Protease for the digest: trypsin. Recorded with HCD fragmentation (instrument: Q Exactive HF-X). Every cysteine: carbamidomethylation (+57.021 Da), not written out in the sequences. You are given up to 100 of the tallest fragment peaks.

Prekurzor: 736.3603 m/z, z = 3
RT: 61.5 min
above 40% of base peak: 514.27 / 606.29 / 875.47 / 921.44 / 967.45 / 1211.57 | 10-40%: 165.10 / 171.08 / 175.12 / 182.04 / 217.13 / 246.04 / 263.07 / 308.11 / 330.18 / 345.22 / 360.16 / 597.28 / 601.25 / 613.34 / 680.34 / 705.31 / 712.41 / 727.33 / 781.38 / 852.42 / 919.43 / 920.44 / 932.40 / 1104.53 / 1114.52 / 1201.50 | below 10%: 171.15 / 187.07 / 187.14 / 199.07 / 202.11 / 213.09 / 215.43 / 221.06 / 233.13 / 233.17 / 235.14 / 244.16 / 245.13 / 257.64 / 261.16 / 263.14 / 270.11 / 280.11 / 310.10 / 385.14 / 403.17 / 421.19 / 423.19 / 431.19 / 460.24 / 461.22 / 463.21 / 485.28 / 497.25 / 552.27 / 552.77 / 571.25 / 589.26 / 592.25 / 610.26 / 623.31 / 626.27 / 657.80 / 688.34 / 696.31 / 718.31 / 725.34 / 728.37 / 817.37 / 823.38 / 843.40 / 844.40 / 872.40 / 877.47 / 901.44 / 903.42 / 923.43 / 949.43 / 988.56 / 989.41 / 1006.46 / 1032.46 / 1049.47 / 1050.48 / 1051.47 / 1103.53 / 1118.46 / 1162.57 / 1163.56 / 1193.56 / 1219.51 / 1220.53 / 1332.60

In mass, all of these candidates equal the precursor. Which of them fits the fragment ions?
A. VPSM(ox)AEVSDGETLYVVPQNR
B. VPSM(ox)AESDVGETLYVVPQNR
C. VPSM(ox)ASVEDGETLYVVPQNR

C. Matching b and y ions: 14 for A, 14 for B and 16 for C.

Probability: 0.99
Peak labels:
mz,ion
175.12,y_1
514.27,y_4
257.64,y_4 2+
613.34,y_5
712.41,y_6
875.47,y_7
988.56,y_8
431.19,b_4
589.26,b_6
688.34,b_7
817.37,b_8
932.40,b_9
989.41,b_10
1118.46,b_11
1219.51,b_12
1332.60,b_13
497.25,y_4-NH3
571.25,b_6-H2O
1201.50,b_12-H2O
403.17,PSM(ox)A internal
Probable second peptide in the scan: DM(ox)PFDATGYDGIR, 2+, precursor 737.32. Ions: b_2 263.07, y_3 345.22, y_5 623.31, y_6 680.34, y_7 781.38, y_8 852.42, y_9 967.45, y_10 1114.52, y_11 1211.57